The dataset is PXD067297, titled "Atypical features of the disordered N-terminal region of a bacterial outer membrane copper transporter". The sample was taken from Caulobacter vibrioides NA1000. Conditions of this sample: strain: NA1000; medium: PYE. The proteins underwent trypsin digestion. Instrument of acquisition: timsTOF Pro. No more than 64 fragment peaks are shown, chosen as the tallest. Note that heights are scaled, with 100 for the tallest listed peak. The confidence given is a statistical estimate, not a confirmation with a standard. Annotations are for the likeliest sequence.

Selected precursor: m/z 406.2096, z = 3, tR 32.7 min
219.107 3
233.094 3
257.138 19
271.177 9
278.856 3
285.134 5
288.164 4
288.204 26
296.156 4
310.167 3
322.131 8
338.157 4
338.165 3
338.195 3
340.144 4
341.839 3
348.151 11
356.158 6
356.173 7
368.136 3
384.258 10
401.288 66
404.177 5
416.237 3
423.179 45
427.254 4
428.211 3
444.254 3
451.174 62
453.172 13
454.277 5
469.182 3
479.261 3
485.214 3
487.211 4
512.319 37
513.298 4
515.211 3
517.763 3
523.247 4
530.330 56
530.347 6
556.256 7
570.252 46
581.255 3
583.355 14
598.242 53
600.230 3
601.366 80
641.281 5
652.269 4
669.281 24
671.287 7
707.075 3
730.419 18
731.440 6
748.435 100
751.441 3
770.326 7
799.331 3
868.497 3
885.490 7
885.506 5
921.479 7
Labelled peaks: 748.44 y6+, 601.37 y5+, 401.29 y3+, 451.17 b4-H2O+, 530.33 y4+, 598.24 b5-H2O+, 512.32 y4-H2O+, 288.20 y2+, 669.28 b6-H2O+, 257.14 int. HF-CO, 730.42 y6-H2O+, 583.36 y5-H2O+, 384.26 y3-NH3+, 271.18 y2-NH3+, 885.49 y7+, 356.17 int. AHF, 285.13 int. HF, 487.21 int. MAHF, 340.14 int. MAH, 513.30 y4-NH3+, 427.25 int. AEII, 233.09 a2+, 485.21 int. HFAE, 469.18 b4+
ID: EMAHFAEIIR
Confidence: very strong
Molecular formula: C54H85N15O15S
Matched intensity: 70%
Bond coverage: 6 of 9
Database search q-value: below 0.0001
Protein match: Myo-inositol 2-dehydrogenase IdhA (idhA, A0A0H3C7V9)
Species: Caulobacter vibrioides
Measured neutral mass: 1215.607 Da